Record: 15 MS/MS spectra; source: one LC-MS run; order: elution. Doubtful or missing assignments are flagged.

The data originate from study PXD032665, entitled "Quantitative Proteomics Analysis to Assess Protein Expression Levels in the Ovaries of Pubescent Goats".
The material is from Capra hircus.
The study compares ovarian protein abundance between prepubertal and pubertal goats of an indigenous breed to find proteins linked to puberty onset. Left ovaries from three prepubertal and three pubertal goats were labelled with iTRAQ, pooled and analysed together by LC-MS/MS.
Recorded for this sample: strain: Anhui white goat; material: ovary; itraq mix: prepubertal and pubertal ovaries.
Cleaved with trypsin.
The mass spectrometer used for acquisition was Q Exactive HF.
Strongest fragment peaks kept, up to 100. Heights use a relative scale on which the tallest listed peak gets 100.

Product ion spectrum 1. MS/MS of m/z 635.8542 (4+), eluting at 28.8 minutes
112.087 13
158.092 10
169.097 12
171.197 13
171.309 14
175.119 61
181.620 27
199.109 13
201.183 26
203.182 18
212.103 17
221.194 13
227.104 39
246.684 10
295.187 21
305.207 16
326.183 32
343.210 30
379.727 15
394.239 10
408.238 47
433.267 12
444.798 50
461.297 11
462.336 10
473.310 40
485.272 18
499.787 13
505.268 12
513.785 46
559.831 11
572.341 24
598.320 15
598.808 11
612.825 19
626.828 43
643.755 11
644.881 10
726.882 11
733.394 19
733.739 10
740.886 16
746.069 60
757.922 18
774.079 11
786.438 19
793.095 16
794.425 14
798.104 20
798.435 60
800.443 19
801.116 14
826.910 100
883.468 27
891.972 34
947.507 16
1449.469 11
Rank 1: unidentified

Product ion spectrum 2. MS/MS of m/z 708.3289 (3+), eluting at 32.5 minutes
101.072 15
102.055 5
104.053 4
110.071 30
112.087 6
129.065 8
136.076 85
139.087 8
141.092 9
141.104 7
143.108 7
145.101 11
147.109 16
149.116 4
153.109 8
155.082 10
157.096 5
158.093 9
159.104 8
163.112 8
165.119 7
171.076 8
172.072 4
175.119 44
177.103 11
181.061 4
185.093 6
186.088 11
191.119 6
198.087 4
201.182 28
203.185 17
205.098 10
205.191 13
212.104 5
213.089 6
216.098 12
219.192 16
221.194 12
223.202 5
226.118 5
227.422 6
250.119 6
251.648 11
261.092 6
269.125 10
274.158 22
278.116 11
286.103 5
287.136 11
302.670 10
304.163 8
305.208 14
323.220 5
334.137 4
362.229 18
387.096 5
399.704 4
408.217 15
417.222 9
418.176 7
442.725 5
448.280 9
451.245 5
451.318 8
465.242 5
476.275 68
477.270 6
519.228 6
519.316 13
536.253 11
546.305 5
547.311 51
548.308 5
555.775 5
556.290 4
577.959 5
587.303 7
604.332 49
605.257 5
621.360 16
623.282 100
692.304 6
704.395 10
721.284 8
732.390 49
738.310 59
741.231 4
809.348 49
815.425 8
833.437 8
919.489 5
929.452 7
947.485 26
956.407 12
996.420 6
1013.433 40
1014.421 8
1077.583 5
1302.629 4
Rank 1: [iTRAQ8plex]-GNAGQTNYGFAN[Deamidated]STMER
Estimated confidence: confident, 99%
Marked peaks:
ion	m/z
y5	623.282
imm. Y	136.076
b2	476.275
y6	738.310
b3	547.311
b4	604.332
y7	809.348
b5	732.390
y1	175.119
y9	1013.433
b7	947.485
b1	362.229
imm. Q	101.072
a3	519.316
y8	956.407
internal TN	216.098
y2-NH3	287.136
internal GF-CO	177.103
y4	536.253
internal NA	186.088
a5	704.395
internal GF	205.098
a2	448.280
y1-NH3	158.093
internal AG	129.065
y6-NH3	721.284
b6	833.437
b6-H2O	815.425
y2	304.163
b4-NH3	587.303
y3-NH3	418.176
internal ME	261.092
imm. R-NH3	112.087
y4-NH3	519.228
y9-NH3	996.420
imm. E	102.055
a7	919.489
internal FAN[Deamidated]	334.137
imm. M	104.053
internal TN-H2O	198.087

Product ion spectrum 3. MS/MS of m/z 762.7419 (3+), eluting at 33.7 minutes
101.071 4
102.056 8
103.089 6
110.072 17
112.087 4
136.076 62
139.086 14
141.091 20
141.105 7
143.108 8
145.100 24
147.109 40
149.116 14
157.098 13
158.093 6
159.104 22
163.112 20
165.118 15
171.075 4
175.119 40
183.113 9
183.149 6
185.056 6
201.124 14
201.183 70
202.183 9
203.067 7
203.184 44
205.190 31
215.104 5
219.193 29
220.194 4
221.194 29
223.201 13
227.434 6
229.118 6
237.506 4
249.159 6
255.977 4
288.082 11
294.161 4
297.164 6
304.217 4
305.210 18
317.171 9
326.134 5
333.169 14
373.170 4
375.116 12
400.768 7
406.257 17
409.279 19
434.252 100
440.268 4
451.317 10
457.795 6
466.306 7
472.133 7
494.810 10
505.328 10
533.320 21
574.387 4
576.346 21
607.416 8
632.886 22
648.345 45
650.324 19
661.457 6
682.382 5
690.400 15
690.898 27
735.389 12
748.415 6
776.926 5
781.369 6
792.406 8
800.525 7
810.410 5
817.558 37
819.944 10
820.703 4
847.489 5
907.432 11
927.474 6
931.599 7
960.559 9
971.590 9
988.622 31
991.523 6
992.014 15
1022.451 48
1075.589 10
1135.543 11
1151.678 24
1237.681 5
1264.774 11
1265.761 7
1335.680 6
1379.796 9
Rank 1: [iTRAQ8plex]-EVDSGN[Deamidated]DIYGNPIK[iTRAQ8plex]R
Estimated confidence: confident, 99%
Marked peaks:
ion	m/z
b1	434.252
imm. Y	136.076
b7	1022.451
b3	648.345
y1	175.119
y4	817.558
y6	988.622
y7	1151.678
y8++	632.886
b2	533.320
y7++	576.346
y4++	409.279
a1	406.257
y9++	690.400
internal DI-CO	201.124
b4	735.389
internal DSGN[Deamidated]	375.116
y8	1264.774
b8	1135.543
internal GN[Deamidated]D	288.082
b6	907.432
y12++	819.944
y6++	494.810
a2	505.328
y9	1379.796
y6-NH3	971.590
b5	792.406
imm. E	102.056
y2	607.416
y5	931.599
y5++	466.306
y4-NH3	800.525
internal DS	203.067
y4-NH3++	400.768
y5-NH3++	457.795
internal DI	229.118
y1-NH3	158.093
internal DS-H2O	185.056
internal VD	215.104
imm. R-NH3	112.087
y2++	304.217

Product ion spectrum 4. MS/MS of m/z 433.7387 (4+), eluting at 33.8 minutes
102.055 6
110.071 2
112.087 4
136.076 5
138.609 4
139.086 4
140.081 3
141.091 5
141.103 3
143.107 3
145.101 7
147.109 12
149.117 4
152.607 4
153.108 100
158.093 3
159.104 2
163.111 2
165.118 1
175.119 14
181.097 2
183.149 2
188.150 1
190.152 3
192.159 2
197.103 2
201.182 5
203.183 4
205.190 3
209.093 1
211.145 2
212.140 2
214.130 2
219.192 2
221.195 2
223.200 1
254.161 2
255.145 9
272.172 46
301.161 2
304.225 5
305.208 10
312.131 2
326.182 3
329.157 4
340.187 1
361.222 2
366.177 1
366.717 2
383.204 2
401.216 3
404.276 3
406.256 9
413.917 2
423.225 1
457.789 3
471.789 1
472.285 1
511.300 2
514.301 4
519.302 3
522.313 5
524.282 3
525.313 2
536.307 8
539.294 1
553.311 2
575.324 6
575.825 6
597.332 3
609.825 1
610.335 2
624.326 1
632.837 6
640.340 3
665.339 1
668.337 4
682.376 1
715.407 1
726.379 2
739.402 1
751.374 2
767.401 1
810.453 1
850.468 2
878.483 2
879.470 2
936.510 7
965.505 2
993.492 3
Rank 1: [iTRAQ8plex]-VN[Deamidated]GRPLEM[Oxidation]IEPR
Estimated confidence: confident, 98%
Marked peaks:
ion	m/z
y2	272.172
y1	175.119
y2-NH3	255.145
b7++	536.307
y8-CH4SO	936.510
imm. E	102.055
internal N[Deamidated]GR	329.157
imm. R-NH3	112.087
y4	514.301
y5-CH4SO	597.332
b1	404.276
y1-NH3	158.093
y3	401.216
b2	519.302
y3-H2O	383.204
y6-CH4SO	726.379
y2-H2O	254.161
b4++	366.717
b6++	471.789
internal PLE	340.187
b4-NH3	715.407
b8++	609.825

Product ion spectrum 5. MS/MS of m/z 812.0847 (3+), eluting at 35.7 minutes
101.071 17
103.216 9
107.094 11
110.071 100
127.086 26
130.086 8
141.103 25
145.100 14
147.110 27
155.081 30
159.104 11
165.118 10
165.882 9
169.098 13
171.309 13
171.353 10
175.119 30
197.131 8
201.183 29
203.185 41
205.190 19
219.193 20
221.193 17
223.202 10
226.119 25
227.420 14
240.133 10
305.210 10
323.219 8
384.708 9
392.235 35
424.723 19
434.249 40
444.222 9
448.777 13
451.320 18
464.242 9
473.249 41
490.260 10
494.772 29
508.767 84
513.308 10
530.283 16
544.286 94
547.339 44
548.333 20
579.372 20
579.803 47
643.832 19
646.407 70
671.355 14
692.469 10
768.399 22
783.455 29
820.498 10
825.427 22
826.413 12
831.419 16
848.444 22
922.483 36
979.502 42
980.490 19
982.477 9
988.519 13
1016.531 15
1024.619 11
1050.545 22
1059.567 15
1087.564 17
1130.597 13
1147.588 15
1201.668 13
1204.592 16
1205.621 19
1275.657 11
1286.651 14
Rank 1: [iTRAQ8plex]-REEEPAAAAGPAGPGPYGYIR as its M+1 isotope
Estimated confidence: confident, 99%
Marked peaks:
ion	m/z
b7++	544.286
b6++	508.767
b8++	579.803
y9	979.502
b5++	473.249
y8	922.483
y1	175.119
internal AGP	226.119
y10	1050.545
y7	825.427
y6	768.399
b4	848.444
b10++	643.832
b4++	424.723
b7	1087.564
y12	1204.592
b4-NH3	831.419
a7	1059.567
y11	1147.588
b6	1016.531
y5	671.355
b10	1286.651
y13	1275.657
y9++	490.260
internal PAA	240.133
cleaved tag	305.210
b5-H2O++	464.242
y6++	384.708

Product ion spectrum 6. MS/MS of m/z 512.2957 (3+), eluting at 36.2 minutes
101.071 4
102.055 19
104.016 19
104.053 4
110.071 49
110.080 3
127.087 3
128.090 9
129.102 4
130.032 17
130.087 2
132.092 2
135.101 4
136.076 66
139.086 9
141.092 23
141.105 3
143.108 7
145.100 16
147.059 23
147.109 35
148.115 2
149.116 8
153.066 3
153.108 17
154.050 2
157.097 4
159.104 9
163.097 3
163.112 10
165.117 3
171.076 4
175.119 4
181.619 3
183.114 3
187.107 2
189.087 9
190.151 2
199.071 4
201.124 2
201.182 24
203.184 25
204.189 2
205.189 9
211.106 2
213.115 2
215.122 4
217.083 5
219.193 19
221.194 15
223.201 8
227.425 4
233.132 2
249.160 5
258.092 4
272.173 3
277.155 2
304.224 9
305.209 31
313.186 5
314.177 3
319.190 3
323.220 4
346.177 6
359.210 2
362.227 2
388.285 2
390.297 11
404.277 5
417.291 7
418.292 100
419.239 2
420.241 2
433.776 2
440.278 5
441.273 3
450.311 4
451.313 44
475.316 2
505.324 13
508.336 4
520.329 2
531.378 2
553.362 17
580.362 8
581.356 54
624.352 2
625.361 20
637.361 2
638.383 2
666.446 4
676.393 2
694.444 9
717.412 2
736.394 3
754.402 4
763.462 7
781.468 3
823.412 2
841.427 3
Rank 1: [iTRAQ8plex]-IYLSEC[Propionamide]K[iTRAQ8plex]
Estimated confidence: probable, 90%
Marked peaks:
ion	m/z
b1	418.292
imm. Y	136.076
b2	581.356
y1	451.313
cleaved tag	305.209
y2	625.361
imm. E	102.055
a2	553.362
a1	390.297
b3	694.444
b4-H2O	763.462
y2++	313.186
y3	754.402
a3	666.446
b4	781.468
y4	841.427
y3-H2O	736.394
y4-H2O	823.412

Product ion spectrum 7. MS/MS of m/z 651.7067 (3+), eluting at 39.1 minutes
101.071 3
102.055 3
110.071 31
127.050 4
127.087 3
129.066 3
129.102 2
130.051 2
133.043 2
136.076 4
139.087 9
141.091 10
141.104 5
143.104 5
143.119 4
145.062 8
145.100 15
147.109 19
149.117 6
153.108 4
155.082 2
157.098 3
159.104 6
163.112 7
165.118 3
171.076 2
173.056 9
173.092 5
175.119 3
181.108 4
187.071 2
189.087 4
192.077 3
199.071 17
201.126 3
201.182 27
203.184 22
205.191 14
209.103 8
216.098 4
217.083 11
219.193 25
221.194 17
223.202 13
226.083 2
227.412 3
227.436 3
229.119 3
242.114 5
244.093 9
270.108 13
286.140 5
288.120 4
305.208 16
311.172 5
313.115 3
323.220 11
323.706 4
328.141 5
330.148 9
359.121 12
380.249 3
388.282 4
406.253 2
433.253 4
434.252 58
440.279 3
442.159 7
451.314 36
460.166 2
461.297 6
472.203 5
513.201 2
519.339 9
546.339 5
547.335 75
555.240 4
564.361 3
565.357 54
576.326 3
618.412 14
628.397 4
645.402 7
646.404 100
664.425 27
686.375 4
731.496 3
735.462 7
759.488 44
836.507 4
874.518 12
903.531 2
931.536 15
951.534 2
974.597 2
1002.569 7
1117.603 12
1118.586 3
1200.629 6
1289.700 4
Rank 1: [iTRAQ8plex]-ELVLN[Deamidated]GADTAVNK[iTRAQ8plex]
Estimated confidence: confident, 99%
Marked peaks:
ion	m/z
b3	646.404
b2	547.335
b1	434.252
y2	565.357
b4	759.488
y1	451.314
y3	664.425
internal DT-H2O	199.071
cleaved tag	305.208
b6	931.536
a3	618.412
b5	874.518
b8	1117.603
internal DT	217.083
internal N[Deamidated]GA	244.093
internal N[Deamidated]G	173.056
a2	519.339
internal N[Deamidated]G-CO	145.062
y4	735.462
b7	1002.569
b9-H2O	1200.629
internal TA	173.092
internal LN[Deamidated]G	286.140
internal DT-CO	189.087
y5	836.507
b3-H2O	628.397
a4	731.496
internal GA-CO	101.071
imm. E	102.055
internal LN[Deamidated]	229.119
internal GA	129.066
internal TA-H2O	155.082
a1	406.253
y6	951.534
internal AD	187.071

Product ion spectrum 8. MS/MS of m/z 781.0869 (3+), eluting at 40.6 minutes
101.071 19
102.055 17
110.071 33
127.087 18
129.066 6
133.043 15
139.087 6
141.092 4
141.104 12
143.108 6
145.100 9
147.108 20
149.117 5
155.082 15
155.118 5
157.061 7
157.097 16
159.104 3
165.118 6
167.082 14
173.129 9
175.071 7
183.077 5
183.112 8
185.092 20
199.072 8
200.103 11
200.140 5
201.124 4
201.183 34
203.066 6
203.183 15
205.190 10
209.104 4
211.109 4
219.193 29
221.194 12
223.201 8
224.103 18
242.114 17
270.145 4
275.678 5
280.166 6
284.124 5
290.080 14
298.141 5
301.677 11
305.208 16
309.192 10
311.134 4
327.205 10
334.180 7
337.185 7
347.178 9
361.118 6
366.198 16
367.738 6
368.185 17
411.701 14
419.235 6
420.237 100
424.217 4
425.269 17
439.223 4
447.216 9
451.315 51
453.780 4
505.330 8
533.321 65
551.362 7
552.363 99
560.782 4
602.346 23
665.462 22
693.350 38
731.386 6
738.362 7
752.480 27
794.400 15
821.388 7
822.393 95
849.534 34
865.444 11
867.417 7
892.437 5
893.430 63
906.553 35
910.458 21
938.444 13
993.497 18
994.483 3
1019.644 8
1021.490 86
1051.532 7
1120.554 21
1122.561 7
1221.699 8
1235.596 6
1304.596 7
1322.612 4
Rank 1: [iTRAQ8plex]-DIC[Carbamidomethyl]EAQVN[Deamidated]SLGPSITK[iTRAQ8plex]
Estimated confidence: confident, 98%
Marked peaks:
ion	m/z
b1	420.237
y2	552.363
b4	822.393
b6	1021.490
b2	533.321
b5	893.430
y1	451.315
b3	693.350
y6	906.553
y5	849.534
y4	752.480
y9-H2O++	602.346
b7	1120.554
internal PS	185.092
imm. Q	101.071
internal GP-CO	127.087
internal GPS-H2O	224.103
a6	993.497
y5++	425.269
internal GPS	242.114
imm. E	102.055
internal PS-CO	157.097
internal GP	155.082
a4	794.400
imm. C(cam)	133.043
internal C[Carbamidomethyl]E	290.080
internal PS-H2O	167.082
internal AQ	200.103
internal SL-CO	173.129
internal SL-H2O	183.112
y9	1221.699
y7	1019.644
a2	505.330
internal N[Deamidated]S-CO	175.071
b9-H2O	1304.596
internal N[Deamidated]S	203.066
y4-H2O++	367.738
b8	1235.596
internal C[Carbamidomethyl]EA	361.118
b9	1322.612
y6++	453.780
internal SL	201.124

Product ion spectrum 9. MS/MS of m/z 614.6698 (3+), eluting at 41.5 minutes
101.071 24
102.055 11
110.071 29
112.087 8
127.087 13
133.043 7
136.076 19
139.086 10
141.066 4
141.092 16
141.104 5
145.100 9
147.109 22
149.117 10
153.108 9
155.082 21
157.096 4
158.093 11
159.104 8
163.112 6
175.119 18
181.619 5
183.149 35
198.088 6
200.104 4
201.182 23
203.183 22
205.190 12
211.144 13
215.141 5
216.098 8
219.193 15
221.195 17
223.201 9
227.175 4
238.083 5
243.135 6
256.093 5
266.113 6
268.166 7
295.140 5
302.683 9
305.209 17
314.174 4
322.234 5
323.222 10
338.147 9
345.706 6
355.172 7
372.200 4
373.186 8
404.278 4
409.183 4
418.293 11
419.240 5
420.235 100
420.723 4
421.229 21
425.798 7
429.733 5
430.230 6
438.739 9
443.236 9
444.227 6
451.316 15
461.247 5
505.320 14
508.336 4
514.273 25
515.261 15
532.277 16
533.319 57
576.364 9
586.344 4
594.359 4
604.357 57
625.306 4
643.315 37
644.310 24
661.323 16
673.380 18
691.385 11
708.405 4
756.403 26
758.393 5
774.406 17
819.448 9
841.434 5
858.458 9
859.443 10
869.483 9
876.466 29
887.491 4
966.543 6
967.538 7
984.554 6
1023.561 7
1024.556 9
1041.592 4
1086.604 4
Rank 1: unknown

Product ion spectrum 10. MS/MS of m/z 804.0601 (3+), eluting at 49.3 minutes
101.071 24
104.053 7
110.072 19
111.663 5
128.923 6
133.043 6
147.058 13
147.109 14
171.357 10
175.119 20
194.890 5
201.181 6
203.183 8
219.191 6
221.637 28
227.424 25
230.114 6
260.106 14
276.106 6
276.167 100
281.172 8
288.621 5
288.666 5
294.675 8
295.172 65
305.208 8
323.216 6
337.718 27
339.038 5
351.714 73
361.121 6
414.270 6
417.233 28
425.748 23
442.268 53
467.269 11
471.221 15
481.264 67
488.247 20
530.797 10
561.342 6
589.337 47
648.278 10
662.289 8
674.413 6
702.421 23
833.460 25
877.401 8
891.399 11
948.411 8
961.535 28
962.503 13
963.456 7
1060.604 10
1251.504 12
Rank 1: [iTRAQ8plex]-HFIMQVVC[Carbamidomethyl]EATQC[Propionamide]PDTR
Estimated confidence: probable, 90%
Marked peaks:
ion	m/z
y2	276.167
b3++	351.714
b5++	481.264
b2++	295.172
b1	442.268
b2	589.337
b1++	221.637
b4++	417.233
b4	833.460
imm. Q	101.071
b3	702.421
y1	175.119
y4	488.247
imm. H	110.072
y4-NH3	471.221
internal MQ	260.106
y10	1251.504
y7	891.399
b6++	530.797
y5	662.289
imm. M	104.053
internal TQ	230.114
imm. C(cam)	133.043
a2	561.342
a1	414.270

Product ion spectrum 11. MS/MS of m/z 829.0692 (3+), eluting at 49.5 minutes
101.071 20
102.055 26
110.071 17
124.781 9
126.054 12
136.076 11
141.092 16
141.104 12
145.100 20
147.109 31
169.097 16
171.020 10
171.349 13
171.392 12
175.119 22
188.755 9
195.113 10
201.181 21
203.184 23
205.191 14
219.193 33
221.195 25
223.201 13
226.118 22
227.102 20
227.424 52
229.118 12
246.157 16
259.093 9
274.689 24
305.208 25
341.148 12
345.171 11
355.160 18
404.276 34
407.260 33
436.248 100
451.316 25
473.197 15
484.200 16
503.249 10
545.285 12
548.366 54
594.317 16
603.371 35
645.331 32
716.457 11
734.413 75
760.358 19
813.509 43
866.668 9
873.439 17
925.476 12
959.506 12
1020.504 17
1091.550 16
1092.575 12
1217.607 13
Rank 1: [iTRAQ8plex]-MPPYDEQTQAFIN[Deamidated]AAQEAR
Estimated confidence: confident, 99%
Marked peaks:
ion	m/z
b1	436.248
y6	645.331
imm. E	102.055
y1	175.119
imm. Q	101.071
y7	760.358
y9	1020.504
y8	873.439
y10	1091.550
y2	246.157
imm. Y	136.076
y4	503.249

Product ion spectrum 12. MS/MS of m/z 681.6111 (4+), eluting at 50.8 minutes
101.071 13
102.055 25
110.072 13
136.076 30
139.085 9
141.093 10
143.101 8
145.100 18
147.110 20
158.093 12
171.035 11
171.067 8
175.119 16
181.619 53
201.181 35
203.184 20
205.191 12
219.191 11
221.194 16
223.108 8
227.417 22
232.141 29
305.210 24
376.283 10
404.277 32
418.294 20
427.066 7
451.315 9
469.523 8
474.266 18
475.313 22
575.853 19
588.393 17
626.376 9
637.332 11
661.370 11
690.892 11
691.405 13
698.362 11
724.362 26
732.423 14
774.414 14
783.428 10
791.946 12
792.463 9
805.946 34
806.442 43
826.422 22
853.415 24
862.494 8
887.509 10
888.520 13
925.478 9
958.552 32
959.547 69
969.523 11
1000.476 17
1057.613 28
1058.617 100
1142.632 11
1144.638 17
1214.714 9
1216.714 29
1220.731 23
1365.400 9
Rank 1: [iTRAQ8plex]-LQD[Carbamidomethyl]K[iTRAQ8plex]TETELFESYIEGR
Estimated confidence: likely, 65%
Marked peaks:
ion	m/z
b8++ isotope	806.442
b8++	805.946
imm. Y	136.076
y2	232.141
y6	724.362
imm. E	102.055
cleaved tag	305.210
y7	853.415
b1	418.294
b4++	575.853
y4	474.266
y8	1000.476
y1	175.119
b7-H2O++	732.423
imm. Q	101.071
y1-NH3	158.093
y5	637.332
b6++	690.892
b5++	626.376
b9++	862.494

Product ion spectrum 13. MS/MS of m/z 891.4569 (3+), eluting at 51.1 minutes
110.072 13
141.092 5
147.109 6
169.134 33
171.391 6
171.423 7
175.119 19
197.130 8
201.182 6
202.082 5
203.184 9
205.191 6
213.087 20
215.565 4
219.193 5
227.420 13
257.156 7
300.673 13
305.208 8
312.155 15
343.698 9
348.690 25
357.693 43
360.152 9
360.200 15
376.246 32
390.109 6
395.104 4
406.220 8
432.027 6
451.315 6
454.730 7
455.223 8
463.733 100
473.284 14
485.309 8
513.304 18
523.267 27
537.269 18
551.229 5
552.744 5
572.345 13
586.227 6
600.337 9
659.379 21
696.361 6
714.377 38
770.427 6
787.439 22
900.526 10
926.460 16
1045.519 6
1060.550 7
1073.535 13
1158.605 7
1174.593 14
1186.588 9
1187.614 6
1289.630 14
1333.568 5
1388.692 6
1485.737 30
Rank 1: [iTRAQ8plex]-AHSNPDFLPVDNC[Carbamidomethyl]LQSVLGQR as its M+1 isotope
Estimated confidence: confident, 99%
Marked peaks:
ion	m/z
b6++	463.733
b4++	357.693
b4	714.377
b1	376.246
y13	1485.737
b4-H2O++	348.690
y7	787.439
y6	659.379
internal PD	213.087
y1	175.119
b2	513.304
b7++	537.269
b6	926.460
y3	360.200
internal PVD	312.155
y11	1289.630
y4	473.284
y10	1174.593
b7	1073.535
y5	572.345
b3++	300.673
imm. H	110.072
y8	900.526
internal PDF	360.152
b3	600.337
b6-NH3++	455.223
b5++	406.220
a2	485.309
b6-H2O++	454.730
b2++	257.156
y9	1060.550
internal DNC[Carbamidomethyl]	390.109
y12	1388.692
b4-H2O	696.361
internal PVDNC[Carbamidomethyl]	586.227
internal SN	202.082

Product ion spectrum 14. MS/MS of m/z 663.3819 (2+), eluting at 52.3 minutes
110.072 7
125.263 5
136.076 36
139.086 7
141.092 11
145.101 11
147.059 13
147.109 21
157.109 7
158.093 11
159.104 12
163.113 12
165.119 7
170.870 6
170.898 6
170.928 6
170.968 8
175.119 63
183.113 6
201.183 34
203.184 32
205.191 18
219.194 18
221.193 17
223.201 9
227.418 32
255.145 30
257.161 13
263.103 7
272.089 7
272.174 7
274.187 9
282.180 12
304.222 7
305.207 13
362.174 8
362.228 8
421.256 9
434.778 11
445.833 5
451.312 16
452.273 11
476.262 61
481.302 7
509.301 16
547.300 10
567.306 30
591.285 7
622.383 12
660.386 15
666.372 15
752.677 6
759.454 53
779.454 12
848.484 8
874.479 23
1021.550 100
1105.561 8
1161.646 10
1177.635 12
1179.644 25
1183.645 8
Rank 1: [iTRAQ8plex]-FDVLC[Propionamide]VVR
Estimated confidence: likely, 75%
Marked peaks:
ion	m/z
y1	175.119
y6	759.454
b2	567.306
y7	874.479
b3	666.372
y5	660.386
y2-NH3	257.161
b4	779.454
b1	452.273
y1-NH3	158.093
y4	547.300
y2	274.187
y1-H2O	157.109

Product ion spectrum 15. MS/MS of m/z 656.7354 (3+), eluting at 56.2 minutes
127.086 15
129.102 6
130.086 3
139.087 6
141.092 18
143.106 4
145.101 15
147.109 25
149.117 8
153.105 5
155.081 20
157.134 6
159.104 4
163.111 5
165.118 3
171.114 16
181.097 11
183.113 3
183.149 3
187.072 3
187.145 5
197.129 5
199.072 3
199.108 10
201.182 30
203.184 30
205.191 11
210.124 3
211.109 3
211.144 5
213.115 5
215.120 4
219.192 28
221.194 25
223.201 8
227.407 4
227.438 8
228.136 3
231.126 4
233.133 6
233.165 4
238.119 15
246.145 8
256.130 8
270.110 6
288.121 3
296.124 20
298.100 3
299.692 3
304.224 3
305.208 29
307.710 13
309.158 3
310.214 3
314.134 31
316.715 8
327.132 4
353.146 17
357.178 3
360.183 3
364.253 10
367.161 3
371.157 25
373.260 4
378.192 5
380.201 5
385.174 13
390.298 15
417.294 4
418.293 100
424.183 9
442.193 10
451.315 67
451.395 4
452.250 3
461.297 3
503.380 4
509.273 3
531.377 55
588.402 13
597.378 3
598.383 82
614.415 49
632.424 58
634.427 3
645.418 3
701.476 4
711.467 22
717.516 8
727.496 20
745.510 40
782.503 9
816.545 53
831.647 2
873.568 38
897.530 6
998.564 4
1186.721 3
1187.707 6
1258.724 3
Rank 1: [iTRAQ8plex]-IITLAGPTN[Deamidated]AIFK[iTRAQ8plex]
Estimated confidence: confident, 99%
Marked peaks:
ion	m/z
b1	418.293
y2	598.383
y1	451.315
b3	632.424
b2	531.377
b5	816.545
b3-H2O	614.415
b4	745.510
b6	873.568
internal PTN[Deamidated]	314.134
cleaved tag	305.208
internal GPTN[Deamidated]	371.157
y3	711.467
internal PTN[Deamidated]-H2O	296.124
b4-H2O	727.496
internal GP	155.081
internal PT-CO	171.114
a1	390.298
internal GP-CO	127.086
internal PT-H2O	181.097
internal PT	199.108
y4	782.503
a4	717.516
y5	897.530
a2	503.380
y2++	299.692